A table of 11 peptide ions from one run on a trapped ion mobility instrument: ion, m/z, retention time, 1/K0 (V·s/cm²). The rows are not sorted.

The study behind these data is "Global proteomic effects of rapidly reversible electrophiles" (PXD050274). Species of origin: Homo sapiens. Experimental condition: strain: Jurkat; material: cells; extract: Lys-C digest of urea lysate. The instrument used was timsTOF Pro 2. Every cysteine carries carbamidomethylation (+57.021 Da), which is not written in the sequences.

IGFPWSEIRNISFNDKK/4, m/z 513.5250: 39.8 min, 1/K0 0.782
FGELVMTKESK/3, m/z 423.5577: 25.0 min, 1/K0 0.773
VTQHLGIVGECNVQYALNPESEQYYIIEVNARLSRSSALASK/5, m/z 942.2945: 41.3 min, 1/K0 1.005
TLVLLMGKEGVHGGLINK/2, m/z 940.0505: 32.4 min, 1/K0 1.220
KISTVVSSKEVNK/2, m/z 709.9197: 16.2 min, 1/K0 0.963
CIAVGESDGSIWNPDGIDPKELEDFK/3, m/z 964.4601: 41.9 min, 1/K0 1.024
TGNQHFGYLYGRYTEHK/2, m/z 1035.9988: 23.3 min, 1/K0 1.175
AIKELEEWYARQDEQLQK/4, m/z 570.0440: 32.6 min, 1/K0 0.771
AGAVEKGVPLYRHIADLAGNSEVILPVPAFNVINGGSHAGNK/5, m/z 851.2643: 42.6 min, 1/K0 1.098
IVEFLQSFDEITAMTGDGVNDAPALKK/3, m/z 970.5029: 47.5 min, 1/K0 1.183
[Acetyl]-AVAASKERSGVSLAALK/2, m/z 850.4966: 25.9 min, 1/K0 1.122